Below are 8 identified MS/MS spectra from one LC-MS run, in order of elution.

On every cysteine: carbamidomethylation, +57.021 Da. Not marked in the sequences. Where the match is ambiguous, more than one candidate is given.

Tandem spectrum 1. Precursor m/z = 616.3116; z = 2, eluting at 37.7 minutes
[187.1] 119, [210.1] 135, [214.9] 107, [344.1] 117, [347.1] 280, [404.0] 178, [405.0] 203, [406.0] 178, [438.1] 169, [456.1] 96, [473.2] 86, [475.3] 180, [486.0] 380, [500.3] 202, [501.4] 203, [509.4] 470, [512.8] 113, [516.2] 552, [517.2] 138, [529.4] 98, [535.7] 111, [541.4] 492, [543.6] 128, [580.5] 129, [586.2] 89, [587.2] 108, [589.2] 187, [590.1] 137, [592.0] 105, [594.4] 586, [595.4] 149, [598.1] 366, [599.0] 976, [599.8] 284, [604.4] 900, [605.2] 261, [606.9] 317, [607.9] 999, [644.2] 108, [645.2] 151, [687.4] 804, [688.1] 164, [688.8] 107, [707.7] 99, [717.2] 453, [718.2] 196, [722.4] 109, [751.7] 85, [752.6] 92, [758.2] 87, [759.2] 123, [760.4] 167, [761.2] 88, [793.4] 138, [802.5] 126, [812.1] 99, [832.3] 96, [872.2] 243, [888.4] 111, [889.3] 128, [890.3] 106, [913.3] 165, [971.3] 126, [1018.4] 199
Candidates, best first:
- DVEENGLQSLK (secure)
Peak assignments: 347.1 y3 | 475.3 y4 | 759.2 y7 | 888.4 y8 | 509.4 y9²⁺ | 214.9 b2 | 344.1 b3 | 473.2 b4 | 587.2 b5 | 644.2 b6 | 187.1 a2 | 606.9 prec-H2O²⁺

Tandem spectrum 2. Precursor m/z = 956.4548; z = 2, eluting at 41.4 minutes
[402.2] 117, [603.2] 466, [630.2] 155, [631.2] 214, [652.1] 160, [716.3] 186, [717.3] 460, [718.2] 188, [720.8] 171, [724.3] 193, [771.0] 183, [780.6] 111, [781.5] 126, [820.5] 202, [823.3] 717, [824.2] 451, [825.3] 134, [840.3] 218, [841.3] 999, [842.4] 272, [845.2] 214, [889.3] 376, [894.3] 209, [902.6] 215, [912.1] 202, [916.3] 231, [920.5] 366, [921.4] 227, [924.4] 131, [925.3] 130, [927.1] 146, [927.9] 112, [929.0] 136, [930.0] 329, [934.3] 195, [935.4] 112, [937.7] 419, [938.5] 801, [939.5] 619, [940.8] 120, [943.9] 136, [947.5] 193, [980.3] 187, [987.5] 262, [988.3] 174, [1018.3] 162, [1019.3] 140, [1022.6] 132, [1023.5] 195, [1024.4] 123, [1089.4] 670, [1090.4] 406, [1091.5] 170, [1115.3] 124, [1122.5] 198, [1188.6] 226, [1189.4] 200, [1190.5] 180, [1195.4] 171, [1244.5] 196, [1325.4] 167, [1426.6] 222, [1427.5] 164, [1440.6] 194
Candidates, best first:
- TGDVITHVAEGDAEDINR (probable)
Peak assignments: 402.2 y3 | 717.3 y6 | 889.3 y8 | 1018.3 y9 | 1089.4 y10 | 1188.6 y11 | 1325.4 y12 | 1426.6 y13 | 724.3 b7 | 823.3 b8 | 894.3 b9 | 1023.5 b10 | 1195.4 b12 | 947.5 prec-H2O²⁺ | 718.2 y6 13C | 824.2 b8 13C | 1024.4 b10 13C | 1090.4 y10 13C | 1189.4 y11 13C | 1427.5 y13 13C

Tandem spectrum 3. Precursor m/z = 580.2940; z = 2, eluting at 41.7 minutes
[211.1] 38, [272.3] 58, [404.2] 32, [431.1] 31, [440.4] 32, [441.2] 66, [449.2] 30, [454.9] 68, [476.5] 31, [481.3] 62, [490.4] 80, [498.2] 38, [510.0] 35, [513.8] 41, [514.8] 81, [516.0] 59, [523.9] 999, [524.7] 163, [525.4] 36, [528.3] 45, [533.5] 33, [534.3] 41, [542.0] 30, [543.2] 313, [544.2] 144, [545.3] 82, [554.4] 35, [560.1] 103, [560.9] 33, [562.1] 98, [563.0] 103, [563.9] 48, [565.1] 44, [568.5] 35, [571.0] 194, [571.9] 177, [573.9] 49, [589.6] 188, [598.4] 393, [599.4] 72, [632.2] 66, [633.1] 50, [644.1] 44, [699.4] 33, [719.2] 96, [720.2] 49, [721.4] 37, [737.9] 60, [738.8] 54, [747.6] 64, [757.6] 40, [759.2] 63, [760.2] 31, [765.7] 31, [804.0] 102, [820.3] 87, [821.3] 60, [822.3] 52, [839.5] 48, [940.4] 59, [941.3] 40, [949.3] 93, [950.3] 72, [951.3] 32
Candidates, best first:
- LPETSPMWAK (secure)
Peak assignments: 404.2 y3 | 632.2 y5 | 719.2 y6 | 820.3 y7 | 949.3 y8 | 523.9 y9²⁺ | 211.1 b2 | 441.2 b4 | 514.8 y9-H2O²⁺ | 571.0 prec-H2O²⁺ | 720.2 y6 13C | 950.3 y8 13C

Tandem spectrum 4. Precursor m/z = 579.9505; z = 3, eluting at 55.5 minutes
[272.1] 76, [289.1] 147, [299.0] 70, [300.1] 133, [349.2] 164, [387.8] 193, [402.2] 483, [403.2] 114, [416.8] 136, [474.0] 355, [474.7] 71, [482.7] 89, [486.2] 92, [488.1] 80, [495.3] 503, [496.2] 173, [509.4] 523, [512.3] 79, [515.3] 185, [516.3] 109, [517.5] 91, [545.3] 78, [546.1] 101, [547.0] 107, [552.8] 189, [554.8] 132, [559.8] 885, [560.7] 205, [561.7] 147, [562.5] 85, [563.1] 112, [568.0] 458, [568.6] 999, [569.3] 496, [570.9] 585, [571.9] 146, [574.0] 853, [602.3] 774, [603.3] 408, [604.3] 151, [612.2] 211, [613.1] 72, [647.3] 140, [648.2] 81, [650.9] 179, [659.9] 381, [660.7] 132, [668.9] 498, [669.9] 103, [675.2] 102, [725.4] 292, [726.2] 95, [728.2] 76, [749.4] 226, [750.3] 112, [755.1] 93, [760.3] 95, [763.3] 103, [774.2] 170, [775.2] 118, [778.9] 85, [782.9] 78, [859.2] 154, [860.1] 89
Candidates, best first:
- HM[Oxidation]EGFGVNTFSLINR (secure)
Peak assignments: 289.1 y2 | 402.2 y3 | 515.3 y4 | 602.3 y5 | 749.4 y6 | 482.7 y8²⁺ | 675.2 b6 | 774.2 b7 | 387.8 b7²⁺ | 495.3 b9²⁺ | 568.6 b10²⁺ | 612.2 b11²⁺ | 668.9 b12²⁺ | 725.4 b13²⁺ | 272.1 y2-NH3 | 559.8 b10-H2O²⁺ | 659.9 b12-H2O²⁺ | 574.0 prec-H2O³⁺ | 403.2 y3 13C | 603.3 y5 13C | 750.3 y6 13C

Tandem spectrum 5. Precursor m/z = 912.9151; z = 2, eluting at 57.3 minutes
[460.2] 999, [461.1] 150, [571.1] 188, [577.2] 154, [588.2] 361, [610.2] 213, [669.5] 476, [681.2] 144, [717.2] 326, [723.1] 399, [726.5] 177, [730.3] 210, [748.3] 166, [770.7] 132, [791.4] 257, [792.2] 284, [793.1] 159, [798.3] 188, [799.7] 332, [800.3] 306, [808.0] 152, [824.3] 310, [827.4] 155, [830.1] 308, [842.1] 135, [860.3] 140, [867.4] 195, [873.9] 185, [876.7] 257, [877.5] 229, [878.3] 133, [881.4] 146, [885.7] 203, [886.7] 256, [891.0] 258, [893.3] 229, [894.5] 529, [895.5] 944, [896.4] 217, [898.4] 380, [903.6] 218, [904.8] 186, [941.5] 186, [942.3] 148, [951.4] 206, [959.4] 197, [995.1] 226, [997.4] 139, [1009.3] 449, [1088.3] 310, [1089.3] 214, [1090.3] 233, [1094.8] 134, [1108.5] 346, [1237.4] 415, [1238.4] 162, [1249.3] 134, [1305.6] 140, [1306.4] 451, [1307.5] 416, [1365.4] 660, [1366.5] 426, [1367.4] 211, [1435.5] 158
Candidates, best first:
- MTEEFVEELEQPESK (probable)
Peak assignments: 460.2 y4 | 588.2 y5 | 717.2 y6 | 830.1 y7 | 959.4 y8 | 1088.3 y9 | 1108.5 b9 | 1237.4 b10 | 1365.4 b11 | 1090.3 b9-H2O | 610.2 a5 | 461.1 y4 13C | 1089.3 y9 13C | 1238.4 b10 13C | 1366.5 b11 13C

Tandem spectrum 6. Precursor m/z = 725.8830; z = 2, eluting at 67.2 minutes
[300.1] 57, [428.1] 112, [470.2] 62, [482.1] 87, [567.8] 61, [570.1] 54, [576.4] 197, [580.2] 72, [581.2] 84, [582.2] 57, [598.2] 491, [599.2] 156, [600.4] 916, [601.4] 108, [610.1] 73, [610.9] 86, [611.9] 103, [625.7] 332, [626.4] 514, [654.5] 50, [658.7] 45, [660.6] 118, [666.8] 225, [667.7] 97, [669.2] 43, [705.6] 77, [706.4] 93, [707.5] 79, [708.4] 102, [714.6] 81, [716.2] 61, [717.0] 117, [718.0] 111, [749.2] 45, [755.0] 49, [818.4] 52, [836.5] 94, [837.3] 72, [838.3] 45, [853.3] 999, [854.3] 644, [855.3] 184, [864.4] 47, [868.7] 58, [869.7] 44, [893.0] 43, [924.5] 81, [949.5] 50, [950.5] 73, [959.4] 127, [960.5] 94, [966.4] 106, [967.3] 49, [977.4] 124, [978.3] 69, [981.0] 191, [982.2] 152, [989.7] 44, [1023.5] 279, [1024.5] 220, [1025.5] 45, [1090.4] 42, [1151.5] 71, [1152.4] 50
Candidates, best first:
- AEVQGLPFFDTVK (secure)
Peak assignments: 853.3 y7 | 966.4 y8 | 1023.5 y9 | 1151.5 y10 | 576.4 y10²⁺ | 625.7 y11²⁺ | 300.1 b3 | 428.1 b4 | 598.2 b6 | 949.5 y8-NH3 | 580.2 b6-H2O | 581.2 b6-NH3 | 717.0 prec-H2O²⁺ | 599.2 b6 13C | 854.3 y7 13C | 967.3 y8 13C | 1024.5 y9 13C | 1152.4 y10 13C

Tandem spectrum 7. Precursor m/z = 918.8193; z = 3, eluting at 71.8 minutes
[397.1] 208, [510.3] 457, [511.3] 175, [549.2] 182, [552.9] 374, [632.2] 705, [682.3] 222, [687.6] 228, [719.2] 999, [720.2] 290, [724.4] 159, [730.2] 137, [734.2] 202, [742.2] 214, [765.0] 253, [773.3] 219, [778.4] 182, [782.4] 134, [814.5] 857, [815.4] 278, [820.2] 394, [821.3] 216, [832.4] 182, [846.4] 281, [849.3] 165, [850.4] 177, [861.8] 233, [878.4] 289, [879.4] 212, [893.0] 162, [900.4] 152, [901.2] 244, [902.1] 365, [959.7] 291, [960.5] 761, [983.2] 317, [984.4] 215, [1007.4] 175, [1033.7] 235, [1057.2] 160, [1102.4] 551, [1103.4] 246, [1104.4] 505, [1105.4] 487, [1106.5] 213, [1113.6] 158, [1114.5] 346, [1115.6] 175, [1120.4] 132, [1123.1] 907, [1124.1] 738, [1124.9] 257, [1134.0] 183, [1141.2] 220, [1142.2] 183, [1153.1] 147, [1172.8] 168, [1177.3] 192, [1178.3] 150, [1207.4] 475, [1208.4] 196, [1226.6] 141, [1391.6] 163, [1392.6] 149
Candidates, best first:
- LIIAVPNDNLQSIGSDPSAATQFVQR (probable)
Peak assignments: 549.2 y4 | 778.4 y6 | 849.3 y7 | 1007.4 y9 | 1104.4 y10 | 552.9 y10²⁺ | 682.3 y13²⁺ | 782.4 y15²⁺ | 846.4 y16²⁺ | 960.5 y18²⁺ | 1123.1 y21²⁺ | 1172.8 y22²⁺ | 510.3 b5 | 1391.6 b13 | 1177.3 b23²⁺ | 1226.6 b24²⁺ | 832.4 y7-NH3 | 687.6 b13-H2O²⁺ | 511.3 b5 13C | 1392.6 b13 13C

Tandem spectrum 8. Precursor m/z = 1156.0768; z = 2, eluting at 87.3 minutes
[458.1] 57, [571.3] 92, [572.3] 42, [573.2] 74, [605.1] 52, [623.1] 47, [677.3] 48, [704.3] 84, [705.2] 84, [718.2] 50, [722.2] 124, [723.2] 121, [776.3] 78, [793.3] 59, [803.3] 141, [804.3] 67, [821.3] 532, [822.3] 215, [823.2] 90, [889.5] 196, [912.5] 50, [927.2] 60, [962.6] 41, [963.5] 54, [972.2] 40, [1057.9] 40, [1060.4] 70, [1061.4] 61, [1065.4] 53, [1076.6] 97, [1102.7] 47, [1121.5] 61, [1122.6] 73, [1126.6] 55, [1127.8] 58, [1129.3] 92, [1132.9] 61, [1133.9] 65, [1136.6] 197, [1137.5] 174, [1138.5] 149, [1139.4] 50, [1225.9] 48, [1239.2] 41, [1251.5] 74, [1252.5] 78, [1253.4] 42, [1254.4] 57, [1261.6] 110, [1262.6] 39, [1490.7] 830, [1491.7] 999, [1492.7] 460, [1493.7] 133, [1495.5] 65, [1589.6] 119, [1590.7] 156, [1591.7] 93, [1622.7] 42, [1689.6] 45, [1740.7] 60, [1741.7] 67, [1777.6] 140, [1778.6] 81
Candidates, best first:
- SGAMEFVVPAADPSSFFPISVR (probable)
Peak assignments: 571.3 y5 | 1136.6 y10 | 1251.5 y11 | 1490.7 y14 | 1589.6 y15 | 623.1 b6 | 722.2 b7 | 821.3 b8 | 1060.4 b11 | 1740.7 b17 | 458.1 b5-H2O | 605.1 b6-H2O | 704.3 b7-H2O | 803.3 b8-H2O | 1254.4 b13-H2O | 793.3 a8 | 572.3 y5 13C | 822.3 b8 13C | 1137.5 y10 13C | 1741.7 b17 13C

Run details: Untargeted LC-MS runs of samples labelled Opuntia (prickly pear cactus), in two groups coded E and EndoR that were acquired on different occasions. The digesting enzyme was trypsin. The technique used to fragment the peptides was CID. MS2 resolution: low (0.5 m/z tolerance).